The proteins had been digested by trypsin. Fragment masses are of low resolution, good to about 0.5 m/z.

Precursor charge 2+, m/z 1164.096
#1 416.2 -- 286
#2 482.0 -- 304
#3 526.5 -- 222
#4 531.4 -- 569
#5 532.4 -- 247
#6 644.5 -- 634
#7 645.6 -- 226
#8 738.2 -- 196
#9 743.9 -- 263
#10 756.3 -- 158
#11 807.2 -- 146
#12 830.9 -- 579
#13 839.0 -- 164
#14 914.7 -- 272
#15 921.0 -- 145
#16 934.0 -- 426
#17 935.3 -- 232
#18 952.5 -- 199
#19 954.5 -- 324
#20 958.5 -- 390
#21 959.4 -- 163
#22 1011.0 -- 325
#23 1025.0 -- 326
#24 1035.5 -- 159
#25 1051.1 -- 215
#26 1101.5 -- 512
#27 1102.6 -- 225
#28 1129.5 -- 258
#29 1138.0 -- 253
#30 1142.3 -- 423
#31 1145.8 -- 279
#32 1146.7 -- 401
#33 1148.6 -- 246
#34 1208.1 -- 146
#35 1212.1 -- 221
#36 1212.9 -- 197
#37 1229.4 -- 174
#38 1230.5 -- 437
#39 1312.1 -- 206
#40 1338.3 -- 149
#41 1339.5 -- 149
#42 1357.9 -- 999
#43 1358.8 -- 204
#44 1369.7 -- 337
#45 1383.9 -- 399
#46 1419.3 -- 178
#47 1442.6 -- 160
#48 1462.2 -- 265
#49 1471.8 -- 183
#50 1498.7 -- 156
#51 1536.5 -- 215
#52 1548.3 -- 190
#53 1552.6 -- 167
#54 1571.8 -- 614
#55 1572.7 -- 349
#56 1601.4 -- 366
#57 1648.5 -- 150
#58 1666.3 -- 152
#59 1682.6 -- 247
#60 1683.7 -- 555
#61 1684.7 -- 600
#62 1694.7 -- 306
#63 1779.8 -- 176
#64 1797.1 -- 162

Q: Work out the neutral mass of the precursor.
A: With 1.00728 as the proton mass, (m/z − 1.00728) × 2 = 2326.177 Da.

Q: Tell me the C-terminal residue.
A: Arginine, i.e. R.

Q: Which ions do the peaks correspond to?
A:
416.2: y3
531.4: y4
644.5: y5
958.5: y8
1101.5: y9
1229.4: y10
1357.9: y11
1571.8: y13
914.7: y15++
1035.5: y17++
756.3: b6
1369.7: b11
1683.7: b14
1797.1: b15
738.2: b6-H2O
952.5: b8-H2O
1779.8: b15-NH3
532.4: y4 M+1
645.6: y5 M+1
959.4: y8 M+1
1102.6: y9 M+1
1358.8: y11 M+1
1572.7: y13 M+1
1684.7: b14 M+1

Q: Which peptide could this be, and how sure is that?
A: EQELQQTLQQE(me)QSVLDQLR - probable

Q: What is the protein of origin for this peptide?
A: Plectin (PLEC, Q15149), residues 2199 to 2217.